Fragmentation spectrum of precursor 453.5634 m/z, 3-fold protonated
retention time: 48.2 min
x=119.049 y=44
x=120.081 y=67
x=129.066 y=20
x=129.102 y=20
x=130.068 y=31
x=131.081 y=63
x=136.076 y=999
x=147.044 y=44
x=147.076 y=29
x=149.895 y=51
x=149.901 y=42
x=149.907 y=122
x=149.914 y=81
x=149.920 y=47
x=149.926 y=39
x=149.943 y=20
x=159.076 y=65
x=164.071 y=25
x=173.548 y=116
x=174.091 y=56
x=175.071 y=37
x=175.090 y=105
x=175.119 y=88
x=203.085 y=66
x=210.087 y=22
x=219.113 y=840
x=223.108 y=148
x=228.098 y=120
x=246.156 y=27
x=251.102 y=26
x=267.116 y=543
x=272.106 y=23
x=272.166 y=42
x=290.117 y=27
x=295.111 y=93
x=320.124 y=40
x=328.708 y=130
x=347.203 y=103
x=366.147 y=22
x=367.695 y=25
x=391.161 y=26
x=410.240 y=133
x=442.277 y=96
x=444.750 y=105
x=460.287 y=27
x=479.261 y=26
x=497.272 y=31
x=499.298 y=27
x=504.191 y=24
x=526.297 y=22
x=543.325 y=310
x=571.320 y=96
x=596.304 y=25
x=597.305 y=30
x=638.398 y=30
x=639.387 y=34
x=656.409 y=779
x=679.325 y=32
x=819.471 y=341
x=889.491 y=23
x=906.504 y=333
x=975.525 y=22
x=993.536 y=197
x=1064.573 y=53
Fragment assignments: {"y1": 175.119, "y2": 246.156, "y3": 347.203, "y4": 460.287, "y5": 543.325, "y5 2+": 272.166, "y6": 656.409, "y6 2+": 328.708, "y7": 819.471, "y7 2+": 410.240, "y8": 906.504, "y9": 993.536, "y9 2+": 497.272, "y10": 1064.573, "b2": 295.111, "b3": 366.147, "y4-H2O": 442.277, "y5-NH3": 526.297, "y6-H2O": 638.398, "y6-NH3": 639.387, "y8-H2O 2+": 444.750, "y9-H2O": 975.525, "a2": 267.116, "internal AS-CO": 131.081, "internal SS-CO": 147.076, "internal AS": 159.076, "internal SS": 175.071, "internal MA-CO": 175.090, "internal MA": 203.085, "internal SY-CO": 223.108, "internal SY": 251.102, "internal MAS-H2O": 272.106, "internal MAS": 290.117, "immonium Y": 136.076}
Peptide: YMASSYLT(-h2o)LTAR, highly likely
Error: -1.2 ppm | Intensity explained: 70%

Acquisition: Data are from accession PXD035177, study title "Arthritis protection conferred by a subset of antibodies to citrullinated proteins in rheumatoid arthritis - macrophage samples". Taxon: Mus musculus. Experimental condition: material: macrophage protein extract; treatment: LPS stimulation overnight; dose: 500 ng/ml LPS; extract: immunoprecipitation with biotinylated monoclonal antibody. Protease for the digest: trypsin. Fragmentation was carried out by HCD, with Orbitrap Fusion Lumos as the instrument.